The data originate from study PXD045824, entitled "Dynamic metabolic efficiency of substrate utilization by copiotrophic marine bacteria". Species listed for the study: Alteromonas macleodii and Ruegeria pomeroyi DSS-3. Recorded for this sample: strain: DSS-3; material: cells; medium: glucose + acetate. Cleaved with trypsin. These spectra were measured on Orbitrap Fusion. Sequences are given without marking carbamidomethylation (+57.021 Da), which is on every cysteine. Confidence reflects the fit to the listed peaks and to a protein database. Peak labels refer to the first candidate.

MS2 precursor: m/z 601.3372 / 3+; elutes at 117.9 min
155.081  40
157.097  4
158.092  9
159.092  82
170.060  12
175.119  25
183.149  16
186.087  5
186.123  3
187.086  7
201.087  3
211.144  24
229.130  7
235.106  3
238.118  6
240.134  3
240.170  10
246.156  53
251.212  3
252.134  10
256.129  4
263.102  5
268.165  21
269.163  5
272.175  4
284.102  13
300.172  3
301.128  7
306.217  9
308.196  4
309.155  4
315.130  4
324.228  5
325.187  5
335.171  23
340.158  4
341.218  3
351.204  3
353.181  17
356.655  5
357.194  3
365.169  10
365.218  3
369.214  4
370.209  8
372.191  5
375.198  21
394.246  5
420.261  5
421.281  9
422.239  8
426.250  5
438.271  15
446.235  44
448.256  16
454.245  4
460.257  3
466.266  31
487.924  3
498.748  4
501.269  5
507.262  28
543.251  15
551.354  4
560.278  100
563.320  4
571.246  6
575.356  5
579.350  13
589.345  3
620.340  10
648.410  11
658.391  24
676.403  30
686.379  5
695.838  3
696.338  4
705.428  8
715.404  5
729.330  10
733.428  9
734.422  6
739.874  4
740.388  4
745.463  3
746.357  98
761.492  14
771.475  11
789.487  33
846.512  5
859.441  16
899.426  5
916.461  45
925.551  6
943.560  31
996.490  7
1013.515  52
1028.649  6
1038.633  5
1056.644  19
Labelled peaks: 175.119 is y(1) +R; 246.156 is y(2) +A; 375.198 is y(3) +E; 446.235 is y(4) +A; 560.278 is y(5) +N; 746.357 is y(6) +W; 859.441 is y(7) +L; 916.461 is y(8) +G; 1013.515 is y(9) +P; 507.262 is y(9)^2; 211.144 is b(2) +LP; 324.228 is b(3) +L; 421.281 is b(4) +P; 575.356 is b(6) +PG; 676.403 is b(7) +T; 789.487 is b(8) +L; 943.560 is b(10) +PG; 1056.644 is b(11) +L; 158.092 is y(1)-NH3; 229.130 is y(2)-NH3; 543.251 is y(5)-NH3; 729.330 is y(6)-NH3; 365.169 is y(6)-NH3^2; 996.490 is y(9)-NH3; 498.748 is y(9)-NH3^2; 306.217 is b(3)-H2O; 658.391 is b(7)-H2O; 771.475 is b(8)-H2O; 925.551 is b(10)-H2O; 1038.633 is b(11)-H2O; 183.149 is a(2); 648.410 is a(7); 761.492 is a(8); 1028.649 is a(11); 155.081 is int(PG); 186.087 is int(NA); 201.087 is int(AE); 238.118 is int(PGT-H2O); 252.134 is int(PPG); 256.129 is int(PGT); 268.165 is int(LPG); 272.175 is int(LW-CO); 300.172 is int(LW); 301.128 is int(WN); 308.196 is int(PLP); 315.130 is int(NAE); 353.181 is int(PPGT); 357.194 is int(GLW); 365.218 is int(LPPG); 369.214 is int(PGTL); 454.245 is int(PGLW); 466.266 is int(PPGTL); 563.320 is int(PLPPGT); 159.092 is immonium W
Sequences that fit:
1. LPLPPGTLPGLWNAEAR, probability 99%
Molecular formula: C84H132N22O22 | Precursor error: +0.6 ppm | Intensity explained: 79% | Bonds covered: 14 of 16 | Organism: Ruegeria pomeroyi | Observed mass: 1800.990 Da | Order not shown by the fragments: L1-P2, P5-G6